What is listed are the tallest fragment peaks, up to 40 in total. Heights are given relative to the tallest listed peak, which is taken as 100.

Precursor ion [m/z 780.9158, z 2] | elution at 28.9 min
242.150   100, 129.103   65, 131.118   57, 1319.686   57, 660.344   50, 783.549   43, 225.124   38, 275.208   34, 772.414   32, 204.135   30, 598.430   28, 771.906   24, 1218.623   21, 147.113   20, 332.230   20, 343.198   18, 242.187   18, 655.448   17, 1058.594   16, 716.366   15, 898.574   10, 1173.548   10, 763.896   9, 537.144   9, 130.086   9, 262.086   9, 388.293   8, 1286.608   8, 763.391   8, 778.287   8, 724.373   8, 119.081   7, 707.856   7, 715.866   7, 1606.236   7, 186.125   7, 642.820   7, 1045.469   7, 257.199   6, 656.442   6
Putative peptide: LQTC[Carbamidomethyl]C[Carbamidomethyl]DK[Carbamidomethyl]PLLKK
Confidence: 0.70
Other contenders: none close
Fragment matches: y1+ 147.113 | y2+ 275.208 | y3+ 388.293 | y5+ 598.430 | y6+ 783.549 | y7+ 898.574 | y8+ 1058.594 | y9+ 1218.623 | y10+ 1319.686 | y10++ 660.344 | y11++ 724.373 | b2+ 242.150 | b3+ 343.198 | b6+ 778.287 | b9+ 1173.548 | b11++ 707.856 | y1-H2O+ 129.103 | y1-NH3+ 130.086 | y2-H2O+ 257.199 | y11-NH3++ 715.866 | b2-NH3+ 225.124 | prec-H2O++ 771.906 | internal LK 242.187 | internal TC[Carbamidomethyl] 262.086 | internal TC[Carbamidomethyl]C[Carbamidomethyl]D 537.144 | prec-H2O++ isotope 772.414

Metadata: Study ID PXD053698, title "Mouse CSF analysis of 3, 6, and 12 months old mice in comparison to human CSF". Species listed for the study: Homo sapiens and Mus musculus. 5 µl CSF digested with LysC/trypsin in deoxycholate buffer, reduced/alkylated, STAGE-tip C18 desalted; nanoLC C18 30 cm column, 200 min gradient, Q Exactive top-10 data-dependent acquisition, label-free quantification. Experimental condition: material: cerebrospinal fluid. Digestion enzyme: trypsin. Peptides were fragmented with HCD and the spectra were recorded on Q Exactive.